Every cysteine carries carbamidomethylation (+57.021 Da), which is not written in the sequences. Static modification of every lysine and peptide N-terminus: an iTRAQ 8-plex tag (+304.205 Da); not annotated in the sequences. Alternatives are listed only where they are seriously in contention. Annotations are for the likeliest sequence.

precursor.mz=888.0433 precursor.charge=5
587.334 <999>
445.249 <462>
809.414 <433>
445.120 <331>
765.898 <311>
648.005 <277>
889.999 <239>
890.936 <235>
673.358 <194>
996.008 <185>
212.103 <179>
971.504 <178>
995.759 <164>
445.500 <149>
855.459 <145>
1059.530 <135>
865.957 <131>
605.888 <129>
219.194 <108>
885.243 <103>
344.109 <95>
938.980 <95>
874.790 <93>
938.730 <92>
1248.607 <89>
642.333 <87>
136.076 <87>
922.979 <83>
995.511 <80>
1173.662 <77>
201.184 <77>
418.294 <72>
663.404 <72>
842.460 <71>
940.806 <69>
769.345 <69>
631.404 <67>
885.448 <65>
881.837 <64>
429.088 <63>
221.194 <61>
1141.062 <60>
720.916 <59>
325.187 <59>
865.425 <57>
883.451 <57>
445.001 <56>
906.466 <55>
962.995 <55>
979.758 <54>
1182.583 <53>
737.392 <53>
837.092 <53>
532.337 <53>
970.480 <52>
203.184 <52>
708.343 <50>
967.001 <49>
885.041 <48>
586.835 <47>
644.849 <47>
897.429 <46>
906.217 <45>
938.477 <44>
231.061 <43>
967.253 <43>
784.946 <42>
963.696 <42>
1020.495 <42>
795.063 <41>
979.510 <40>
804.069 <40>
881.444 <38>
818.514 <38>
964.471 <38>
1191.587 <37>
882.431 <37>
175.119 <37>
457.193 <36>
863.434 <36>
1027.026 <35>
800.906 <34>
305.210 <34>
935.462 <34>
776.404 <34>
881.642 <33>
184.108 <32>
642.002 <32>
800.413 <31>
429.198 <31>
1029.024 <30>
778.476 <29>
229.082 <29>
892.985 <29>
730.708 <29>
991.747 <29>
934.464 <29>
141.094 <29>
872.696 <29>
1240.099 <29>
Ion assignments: y1 +R = 175.119, y4 +PNK = 818.514, y8 = 1173.662, y8^2+ = 587.334, y9^2+ +D = 644.849, y10^2+ +G = 673.358, y11^2+ +Q = 737.392, y12^2+ +G = 765.898, y13^2+ +S = 809.414, y14^2+ +L = 865.957, y15^2+ +N = 922.979, y16^2+ +P = 971.504, y16^3+ = 648.005, b1 +L = 418.294, b2 +N = 532.337, b3 +V = 631.404, b4 +F = 778.476, b5^2+ +K = 605.888, y13-H2O^2+ = 800.413, y13-NH3^2+ = 800.906, y16-NH3^2+ = 962.995, b14-NH3^2+ = 1182.583, int PNL = 325.187, imm. Y = 136.076, tag ion = 305.210
Putative IDs:
* LNVFKNDQDTW(+31.99)DYTNPNLSGQGDPGSNPNKR - 0.75
* other - 0.25

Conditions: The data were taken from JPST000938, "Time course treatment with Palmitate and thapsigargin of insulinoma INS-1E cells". Sample organism: Rattus rattus. Sample details: material: INS-1E insulinoma cells; strain: INS-1E. The protease used was trypsin. Note that the data were acquired on LTQ Orbitrap Velos with HCD fragmentation.